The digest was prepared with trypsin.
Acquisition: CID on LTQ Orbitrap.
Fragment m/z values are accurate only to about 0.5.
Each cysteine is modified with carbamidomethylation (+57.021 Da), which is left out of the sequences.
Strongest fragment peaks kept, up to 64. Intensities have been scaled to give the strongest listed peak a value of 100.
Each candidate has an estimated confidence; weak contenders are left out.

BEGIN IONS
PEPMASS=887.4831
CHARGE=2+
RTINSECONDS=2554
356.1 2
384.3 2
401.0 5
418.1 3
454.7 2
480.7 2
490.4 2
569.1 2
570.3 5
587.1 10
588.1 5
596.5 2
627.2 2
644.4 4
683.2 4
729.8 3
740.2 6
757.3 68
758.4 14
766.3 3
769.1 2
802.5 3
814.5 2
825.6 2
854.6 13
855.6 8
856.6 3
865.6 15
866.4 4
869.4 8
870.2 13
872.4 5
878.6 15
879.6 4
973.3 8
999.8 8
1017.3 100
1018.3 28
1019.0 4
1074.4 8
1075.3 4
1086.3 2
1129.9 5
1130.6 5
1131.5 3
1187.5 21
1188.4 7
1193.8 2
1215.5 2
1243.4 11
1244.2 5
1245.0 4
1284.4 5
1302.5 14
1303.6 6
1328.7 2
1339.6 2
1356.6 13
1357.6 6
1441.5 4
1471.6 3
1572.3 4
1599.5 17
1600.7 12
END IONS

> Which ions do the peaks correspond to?
418.1 [y3], 757.3 [y6], 872.4 [y7], 973.3 [y8], 1074.4 [y9], 1187.5 [y10], 1302.5 [y11], 729.8 [y12++], 587.1 [b5], 1017.3 [b9], 1243.4 [b11], 1356.6 [b12], 401.0 [y3-NH3], 627.2 [y5-NH3], 740.2 [y6-NH3], 1441.5 [y12-NH3], 569.1 [b5-H2O], 683.2 [b6-NH3], 1339.6 [b12-NH3], 1215.5 [a11], 588.1 [b5 M+1], 758.4 [y6 M+1], 1018.3 [b9 M+1], 1075.3 [y9 M+1], 1188.4 [y10 M+1], 1244.2 [b11 M+1], 1303.6 [y11 M+1], 1357.6 [b12 M+1]

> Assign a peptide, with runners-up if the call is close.
  AMLRDLTTDLLINER (confident, 99%)

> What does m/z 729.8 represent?
Peak m/z 729.8 -> y12++: the last 12 residues (RDLTTDLLINER), charge 2+.